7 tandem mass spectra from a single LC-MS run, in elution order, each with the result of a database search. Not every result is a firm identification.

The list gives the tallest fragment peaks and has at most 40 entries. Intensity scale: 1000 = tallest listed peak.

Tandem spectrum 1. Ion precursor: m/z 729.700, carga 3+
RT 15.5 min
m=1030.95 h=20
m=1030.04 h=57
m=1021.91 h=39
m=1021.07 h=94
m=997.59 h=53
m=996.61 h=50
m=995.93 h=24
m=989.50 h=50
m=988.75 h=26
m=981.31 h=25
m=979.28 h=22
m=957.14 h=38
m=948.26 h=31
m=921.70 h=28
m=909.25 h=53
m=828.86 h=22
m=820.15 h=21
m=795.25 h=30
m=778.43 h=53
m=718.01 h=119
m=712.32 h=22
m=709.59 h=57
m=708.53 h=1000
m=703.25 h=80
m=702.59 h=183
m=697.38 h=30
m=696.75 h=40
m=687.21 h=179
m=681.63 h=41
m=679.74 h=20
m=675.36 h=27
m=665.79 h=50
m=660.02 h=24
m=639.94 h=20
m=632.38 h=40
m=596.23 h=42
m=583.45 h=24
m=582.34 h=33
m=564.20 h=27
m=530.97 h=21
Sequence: KPM(ox)M(ox)TAKEEISNYTGKAQK [0.99]
Annotation: 632.38: y6; 795.25: y7; 1030.04: y18²⁺; 687.21: y18³⁺; 1021.07: b18²⁺ or y18-H2O²⁺

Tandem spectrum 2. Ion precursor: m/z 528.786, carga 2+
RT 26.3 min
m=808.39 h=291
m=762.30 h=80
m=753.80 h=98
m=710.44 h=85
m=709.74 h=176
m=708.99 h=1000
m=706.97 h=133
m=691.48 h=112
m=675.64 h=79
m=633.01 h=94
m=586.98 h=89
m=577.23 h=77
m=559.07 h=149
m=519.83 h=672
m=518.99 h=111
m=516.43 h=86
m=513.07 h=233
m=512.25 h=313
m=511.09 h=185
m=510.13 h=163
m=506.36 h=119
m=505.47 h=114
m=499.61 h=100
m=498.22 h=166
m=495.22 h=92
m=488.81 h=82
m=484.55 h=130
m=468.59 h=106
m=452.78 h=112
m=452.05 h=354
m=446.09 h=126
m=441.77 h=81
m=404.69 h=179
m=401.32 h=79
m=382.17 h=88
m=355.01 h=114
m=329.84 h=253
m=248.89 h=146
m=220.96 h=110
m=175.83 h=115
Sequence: FTVWAPHAK [0.98]
Annotation: 355.01: y3; 452.05: y4; 708.99: y6; 808.39: y7; 404.69: y7²⁺; 248.89: b2; 586.98: b5-H2O; 220.96: a2; 577.23: a5; 519.83: prec-H2O²⁺

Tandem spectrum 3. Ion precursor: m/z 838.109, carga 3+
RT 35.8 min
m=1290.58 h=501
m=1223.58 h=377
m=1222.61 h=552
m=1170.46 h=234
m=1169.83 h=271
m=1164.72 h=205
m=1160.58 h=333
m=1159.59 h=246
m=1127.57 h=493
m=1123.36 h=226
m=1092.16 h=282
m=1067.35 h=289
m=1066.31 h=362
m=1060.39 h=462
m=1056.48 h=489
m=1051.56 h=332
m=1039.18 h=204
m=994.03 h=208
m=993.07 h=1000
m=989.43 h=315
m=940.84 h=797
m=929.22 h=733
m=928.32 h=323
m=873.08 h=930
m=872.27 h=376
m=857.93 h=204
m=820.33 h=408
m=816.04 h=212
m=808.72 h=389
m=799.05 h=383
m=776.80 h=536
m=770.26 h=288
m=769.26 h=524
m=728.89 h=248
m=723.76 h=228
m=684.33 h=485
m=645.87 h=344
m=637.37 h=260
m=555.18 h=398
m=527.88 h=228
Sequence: ALTELKIPTVGVYAQEDEGSVHR [0.99]
Annotation: 555.18: y5; 684.33: y6; 799.05: y7; 928.32: y8; 1056.48: y9; 1127.57: y10; 1290.58: y11; 645.87: y11²⁺; 723.76: y13²⁺; 872.27: y16²⁺; 929.22: y17²⁺; 993.07: y18²⁺; 1164.72: y21²⁺; 776.80: y21³⁺; 769.26: b7; 1123.36: b11; 1222.61: b12; 728.89: b14²⁺; 857.93: b16²⁺; 1051.56: b20²⁺; 1169.83: b22²⁺; 1092.16: b21-H2O²⁺; 770.26: b7 iso1; 1223.58: b12 iso1

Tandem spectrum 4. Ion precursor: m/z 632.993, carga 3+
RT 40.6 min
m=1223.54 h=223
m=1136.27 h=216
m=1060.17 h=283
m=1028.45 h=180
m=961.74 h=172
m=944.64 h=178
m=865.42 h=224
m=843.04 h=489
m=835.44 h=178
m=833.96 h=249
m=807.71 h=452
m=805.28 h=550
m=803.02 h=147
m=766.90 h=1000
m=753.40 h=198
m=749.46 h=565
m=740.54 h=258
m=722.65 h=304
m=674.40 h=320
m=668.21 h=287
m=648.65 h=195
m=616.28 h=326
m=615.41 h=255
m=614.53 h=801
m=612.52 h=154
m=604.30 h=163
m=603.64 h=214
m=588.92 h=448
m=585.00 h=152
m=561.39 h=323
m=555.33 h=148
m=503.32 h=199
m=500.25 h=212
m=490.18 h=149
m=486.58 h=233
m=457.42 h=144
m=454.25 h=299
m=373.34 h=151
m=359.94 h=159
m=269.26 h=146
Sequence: LVDPDAGASYAYLAETIK [0.90]
Annotation: 490.18: y4; 561.39: y5; 674.40: y6; 843.04: y16²⁺; 668.21: b7; 1223.54: b12; 612.52: b12²⁺; 833.96: y16-H2O²⁺

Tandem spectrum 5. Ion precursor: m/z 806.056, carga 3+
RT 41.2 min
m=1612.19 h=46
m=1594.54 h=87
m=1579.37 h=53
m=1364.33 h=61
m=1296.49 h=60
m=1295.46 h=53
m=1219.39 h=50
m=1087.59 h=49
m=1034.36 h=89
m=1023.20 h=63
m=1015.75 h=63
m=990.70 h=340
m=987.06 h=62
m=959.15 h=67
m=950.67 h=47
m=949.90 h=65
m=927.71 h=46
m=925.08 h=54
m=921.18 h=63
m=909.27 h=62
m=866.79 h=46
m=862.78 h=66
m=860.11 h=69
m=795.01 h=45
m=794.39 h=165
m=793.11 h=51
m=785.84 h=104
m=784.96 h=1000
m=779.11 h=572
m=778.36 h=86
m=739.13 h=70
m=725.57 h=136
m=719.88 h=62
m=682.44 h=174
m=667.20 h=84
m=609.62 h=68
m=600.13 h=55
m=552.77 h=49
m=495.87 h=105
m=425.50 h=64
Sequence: ELEKEM(ox)YLFNIGEHLESYR [0.99]
Annotation: 425.50: y3; 667.20: y5; 990.70: y8; 495.87: y8²⁺; 552.77: y9²⁺; 609.62: y10²⁺; 959.15: y15²⁺; 1023.20: y16²⁺; 1087.59: y17²⁺; 725.57: y17³⁺; 866.79: b14-H2O²⁺; 682.44: y16³⁺ or y11²⁺

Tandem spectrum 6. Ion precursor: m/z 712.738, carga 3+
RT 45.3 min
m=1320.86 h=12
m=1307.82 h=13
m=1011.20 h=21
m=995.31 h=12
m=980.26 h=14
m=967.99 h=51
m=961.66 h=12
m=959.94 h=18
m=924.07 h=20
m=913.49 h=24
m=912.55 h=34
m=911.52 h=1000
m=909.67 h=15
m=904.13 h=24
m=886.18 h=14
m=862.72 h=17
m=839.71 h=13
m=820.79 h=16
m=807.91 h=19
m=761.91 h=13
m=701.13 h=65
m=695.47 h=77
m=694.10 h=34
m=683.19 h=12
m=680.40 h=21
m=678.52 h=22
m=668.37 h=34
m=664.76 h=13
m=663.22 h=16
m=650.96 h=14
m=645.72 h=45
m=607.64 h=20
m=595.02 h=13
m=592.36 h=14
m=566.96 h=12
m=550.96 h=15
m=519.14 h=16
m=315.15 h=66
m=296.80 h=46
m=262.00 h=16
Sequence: NSIPTTSILTITSNVVYGKK [0.90]
Annotation: 911.52: y17²⁺; 967.99: y18²⁺; 645.72: y18³⁺; 701.13: b7

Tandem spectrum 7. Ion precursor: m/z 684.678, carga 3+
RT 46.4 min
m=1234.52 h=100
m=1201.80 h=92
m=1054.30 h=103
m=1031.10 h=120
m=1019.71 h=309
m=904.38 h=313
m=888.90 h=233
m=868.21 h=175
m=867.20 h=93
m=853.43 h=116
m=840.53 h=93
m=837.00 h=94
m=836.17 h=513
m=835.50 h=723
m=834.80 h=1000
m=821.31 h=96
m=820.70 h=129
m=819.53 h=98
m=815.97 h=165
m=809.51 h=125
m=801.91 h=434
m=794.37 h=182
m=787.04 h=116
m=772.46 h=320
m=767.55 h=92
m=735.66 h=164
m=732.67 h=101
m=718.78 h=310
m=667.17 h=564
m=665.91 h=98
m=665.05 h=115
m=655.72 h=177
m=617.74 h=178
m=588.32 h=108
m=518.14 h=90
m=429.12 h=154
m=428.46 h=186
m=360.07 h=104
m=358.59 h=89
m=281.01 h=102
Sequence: ASIM(ox)VPNDYVGAVMEIAQK [0.60]; alternatively anything else [0.40]
Annotation: 588.32: y5; 518.14: b5; 1234.52: b12; 617.74: b12²⁺; 667.17: b13²⁺; 732.67: b14²⁺

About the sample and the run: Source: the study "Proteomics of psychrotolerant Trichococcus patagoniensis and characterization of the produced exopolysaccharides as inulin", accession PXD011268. organism=Trichococcus patagoniensis. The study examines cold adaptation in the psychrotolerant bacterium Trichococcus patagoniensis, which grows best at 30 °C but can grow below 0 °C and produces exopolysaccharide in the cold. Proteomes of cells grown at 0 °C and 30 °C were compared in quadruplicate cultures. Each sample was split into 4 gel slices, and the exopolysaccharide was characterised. The sample: strain: DSM 18806T; material: cells; treatment: growth at 30 °C; extract: French press lysate, in-gel tryptic digest; fraction: gel slice a. The digestion used trypsin. Fragmentation was carried out by CID, with LTQ Orbitrap as the instrument. Fragments were measured at unit resolution, so match them within 0.5 m/z.